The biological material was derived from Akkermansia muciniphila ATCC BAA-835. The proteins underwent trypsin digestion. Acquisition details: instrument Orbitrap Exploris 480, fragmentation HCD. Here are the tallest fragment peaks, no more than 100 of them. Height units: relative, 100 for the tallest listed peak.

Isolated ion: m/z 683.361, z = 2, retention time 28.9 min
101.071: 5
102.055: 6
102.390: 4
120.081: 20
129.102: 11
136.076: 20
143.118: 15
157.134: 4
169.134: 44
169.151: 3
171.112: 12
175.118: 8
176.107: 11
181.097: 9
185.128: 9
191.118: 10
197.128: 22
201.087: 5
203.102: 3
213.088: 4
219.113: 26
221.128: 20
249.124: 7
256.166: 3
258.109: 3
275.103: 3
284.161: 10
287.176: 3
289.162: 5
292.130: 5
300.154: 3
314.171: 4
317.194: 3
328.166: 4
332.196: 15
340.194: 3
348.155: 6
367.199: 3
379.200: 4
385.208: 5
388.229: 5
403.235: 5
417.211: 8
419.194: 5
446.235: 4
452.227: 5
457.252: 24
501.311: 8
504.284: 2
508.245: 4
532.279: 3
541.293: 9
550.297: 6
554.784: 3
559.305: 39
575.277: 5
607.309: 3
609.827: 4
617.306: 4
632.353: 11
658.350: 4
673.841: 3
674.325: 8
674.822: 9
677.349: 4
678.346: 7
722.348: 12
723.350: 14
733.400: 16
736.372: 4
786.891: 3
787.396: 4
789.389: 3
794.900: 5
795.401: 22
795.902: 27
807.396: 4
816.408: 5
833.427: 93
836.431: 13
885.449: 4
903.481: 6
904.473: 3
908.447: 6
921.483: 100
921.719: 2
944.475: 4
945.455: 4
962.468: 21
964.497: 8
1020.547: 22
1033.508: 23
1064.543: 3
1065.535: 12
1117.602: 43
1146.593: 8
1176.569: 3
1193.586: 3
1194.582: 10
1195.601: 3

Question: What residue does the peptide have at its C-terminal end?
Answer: Arginine (R).

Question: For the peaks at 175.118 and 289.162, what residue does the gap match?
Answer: Here the gap is 114.044, a match for asparagine (N) with its residue mass of 114.043.

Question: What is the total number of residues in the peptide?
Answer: 12 residues in total.

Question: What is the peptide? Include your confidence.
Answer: FTPVSTTMLVNR
Estimated confidence: very strong
Alternative assignments: none found

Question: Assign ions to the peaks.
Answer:
120.08: F immonium
175.12: y1
221.13: a2
249.12: b2
284.16: int PVS
289.16: y2
328.17: b3-H2O
367.20: y6++
385.21: int TPVS
388.23: y3
501.31: y4
504.28: a5
532.28: b5
550.30: y10-H2O++
559.31: y10++
609.83: y11++
632.35: y5
733.40: y6
921.48: y8
1020.55: y9
1117.60: y10
Likely also present: YQEAAKLVTPNKNYSITEAVETMK [z=4] - b2 292.13, y3 379.20, y4 508.25, y5 607.31, y6 678.35